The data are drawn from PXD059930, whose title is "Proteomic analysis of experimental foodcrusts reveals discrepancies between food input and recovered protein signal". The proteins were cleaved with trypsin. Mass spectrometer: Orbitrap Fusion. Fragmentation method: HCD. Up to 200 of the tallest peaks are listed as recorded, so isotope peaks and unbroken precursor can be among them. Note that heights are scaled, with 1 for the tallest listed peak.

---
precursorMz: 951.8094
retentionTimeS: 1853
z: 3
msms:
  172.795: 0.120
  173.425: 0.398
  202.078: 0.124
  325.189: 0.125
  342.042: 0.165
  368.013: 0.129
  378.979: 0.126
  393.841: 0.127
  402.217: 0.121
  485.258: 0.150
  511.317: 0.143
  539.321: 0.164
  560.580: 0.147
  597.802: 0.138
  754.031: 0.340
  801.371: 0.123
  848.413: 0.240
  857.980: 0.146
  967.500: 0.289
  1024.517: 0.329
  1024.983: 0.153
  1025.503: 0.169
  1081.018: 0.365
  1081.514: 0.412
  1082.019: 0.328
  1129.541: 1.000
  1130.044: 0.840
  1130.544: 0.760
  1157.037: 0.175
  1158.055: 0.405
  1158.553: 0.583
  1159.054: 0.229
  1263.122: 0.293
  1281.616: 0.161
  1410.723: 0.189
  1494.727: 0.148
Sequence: GLTGPIGPP[+15.9949]GPAGAP[+15.9949]GDKGEAGPSGPAGPTGAR
Match probability: 35%
Measured neutral mass: 2852.406 Da
Identified fragments: int. GPIG 325.189; b6 539.321; y11 967.500; y12 1024.517; y25^2 1081.018; y25^2 M+1 1081.514; y25^2 M+2 1082.019; y26^2 1129.541; y26^2 M+1 1130.044; y26^2 M+2 1130.544; y27^2 1158.055; y27^2 M+1 1158.553; y27^2 M+2 1159.054; y29^2 1263.122; y15 1281.616